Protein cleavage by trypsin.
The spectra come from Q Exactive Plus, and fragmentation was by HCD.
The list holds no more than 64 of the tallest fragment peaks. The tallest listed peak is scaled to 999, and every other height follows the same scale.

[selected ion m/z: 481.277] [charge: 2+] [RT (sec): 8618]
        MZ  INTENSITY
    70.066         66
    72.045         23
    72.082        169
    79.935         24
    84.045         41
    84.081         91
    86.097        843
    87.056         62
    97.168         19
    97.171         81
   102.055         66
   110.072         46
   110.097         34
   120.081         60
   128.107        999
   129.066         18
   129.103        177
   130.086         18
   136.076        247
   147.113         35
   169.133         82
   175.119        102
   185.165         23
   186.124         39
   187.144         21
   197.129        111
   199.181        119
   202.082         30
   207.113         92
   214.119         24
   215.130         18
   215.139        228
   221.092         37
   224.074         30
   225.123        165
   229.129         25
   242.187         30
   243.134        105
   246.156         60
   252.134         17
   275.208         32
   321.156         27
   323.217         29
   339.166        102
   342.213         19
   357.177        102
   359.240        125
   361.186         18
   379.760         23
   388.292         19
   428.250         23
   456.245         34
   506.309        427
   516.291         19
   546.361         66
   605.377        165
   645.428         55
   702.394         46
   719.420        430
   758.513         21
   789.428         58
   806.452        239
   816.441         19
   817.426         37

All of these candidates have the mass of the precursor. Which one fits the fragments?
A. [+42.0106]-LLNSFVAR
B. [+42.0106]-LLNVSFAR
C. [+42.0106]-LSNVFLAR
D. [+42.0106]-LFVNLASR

Chosen: C ([+42.0106]-LSNVFLAR).

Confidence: 0.90
Peak identities:
ion	m/z
imm V	72.082
imm L/I	86.097
imm N	87.056
imm F	120.081
a1	128.107
y1	175.119
internal NV-CO	186.124
internal SN	202.082
internal NV	214.119
a2	215.139
b2-H2O	225.123
y2-NH3	229.129
b2	243.134
y2	246.156
b3-H2O	339.166
y3-NH3	342.213
b3	357.177
y3	359.240
internal NVF	361.186
a4	428.250
b4	456.245
y4	506.309
y5	605.377
y6-NH3	702.394
y6	719.420
y7-NH3	789.428
y7	806.452